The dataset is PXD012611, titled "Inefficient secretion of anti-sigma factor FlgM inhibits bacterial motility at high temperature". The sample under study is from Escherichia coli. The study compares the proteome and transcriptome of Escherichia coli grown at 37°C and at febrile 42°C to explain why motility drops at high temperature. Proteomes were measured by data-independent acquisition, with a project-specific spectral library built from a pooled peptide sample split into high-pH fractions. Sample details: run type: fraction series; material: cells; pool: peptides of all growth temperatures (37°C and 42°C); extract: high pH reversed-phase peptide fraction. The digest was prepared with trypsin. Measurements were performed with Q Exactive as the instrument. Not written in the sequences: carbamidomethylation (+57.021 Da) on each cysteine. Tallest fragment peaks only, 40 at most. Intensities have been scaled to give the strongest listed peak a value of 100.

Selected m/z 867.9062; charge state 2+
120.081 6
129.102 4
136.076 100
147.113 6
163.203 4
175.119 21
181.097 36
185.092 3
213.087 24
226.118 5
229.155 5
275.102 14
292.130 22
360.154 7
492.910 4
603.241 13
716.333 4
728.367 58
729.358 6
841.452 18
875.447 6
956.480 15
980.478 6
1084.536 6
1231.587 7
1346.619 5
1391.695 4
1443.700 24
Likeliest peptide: YQPDFQDLPAQAADR
Confidence: confident
PTMs: none; Chemical formula: C76H111N21O26; Organism: Escherichia coli; Order not shown by the fragments: Y1-Q2, D4-F5, P9-D14
Ions assigned: 120.081 [imm F] | 136.076 [imm Y] | 175.119 [y1] | 185.092 [PD-CO internal] | 213.087 [PD internal] | 226.118 [QP internal] | 275.102 [b2-NH3] | 292.130 [b2] | 360.154 [PDF internal] | 603.241 [PDFQD internal] | 728.367 [y7] | 841.452 [y8] | 956.480 [y9] | 1084.536 [y10] | 1346.619 [y12] | 1443.700 [y13]